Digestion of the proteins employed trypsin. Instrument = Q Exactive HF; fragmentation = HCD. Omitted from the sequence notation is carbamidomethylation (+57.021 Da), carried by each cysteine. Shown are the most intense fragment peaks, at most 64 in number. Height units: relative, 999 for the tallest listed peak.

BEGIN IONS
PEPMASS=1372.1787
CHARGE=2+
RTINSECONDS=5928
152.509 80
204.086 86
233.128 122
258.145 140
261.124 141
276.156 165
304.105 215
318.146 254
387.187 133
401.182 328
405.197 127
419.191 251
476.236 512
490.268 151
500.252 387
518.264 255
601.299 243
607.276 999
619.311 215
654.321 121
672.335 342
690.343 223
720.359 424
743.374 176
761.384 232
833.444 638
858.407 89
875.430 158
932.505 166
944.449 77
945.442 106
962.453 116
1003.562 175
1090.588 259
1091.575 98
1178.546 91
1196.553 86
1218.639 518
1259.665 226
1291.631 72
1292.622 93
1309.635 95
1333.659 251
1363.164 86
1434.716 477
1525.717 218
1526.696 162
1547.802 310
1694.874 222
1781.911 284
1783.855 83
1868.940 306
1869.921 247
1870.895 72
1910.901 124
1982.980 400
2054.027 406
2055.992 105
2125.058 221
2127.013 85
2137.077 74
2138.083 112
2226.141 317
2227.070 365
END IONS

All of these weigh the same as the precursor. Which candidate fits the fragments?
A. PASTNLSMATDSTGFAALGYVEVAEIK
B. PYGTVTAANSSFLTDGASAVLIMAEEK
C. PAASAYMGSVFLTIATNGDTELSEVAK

Option B. b and y ions matched: 1 for A, 33 for B and 0 for C.

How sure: 99%
Identified fragments: y2 (276.156); y3 (405.197); y4 (476.236); y5 (607.276); y6 (720.359); y7 (833.444); y8 (932.505); y9 (1003.562); y10 (1090.588); y12 (1218.639); y13 (1333.659); y14 (1434.716); y15 (1547.802); y16 (1694.874); y17 (1781.911); y18 (1868.940); y19 (1982.980); y20 (2054.027); y21 (2125.058); b2 (261.124); b3 (318.146); b4 (419.191); b5 (518.264); b6 (619.311); b7 (690.343); b8 (761.384); b9 (875.430); b10 (962.453); b12 (1196.553); b13 (1309.635); b15 (1525.717); b20 (1910.901); b22 (2137.077); y2-H2O (258.145); y3-H2O (387.187); b4-H2O (401.182); b5-H2O (500.252); b6-H2O (601.299); b7-H2O (672.335); b8-H2O (743.374); b9-NH3 (858.407); b10-H2O (944.449); b10-NH3 (945.442); b12-H2O (1178.546); b13-H2O (1291.631); b13-NH3 (1292.622); a2 (233.128); a5 (490.268); p-H2O²⁺ (1363.164); b22 isotope (2138.083)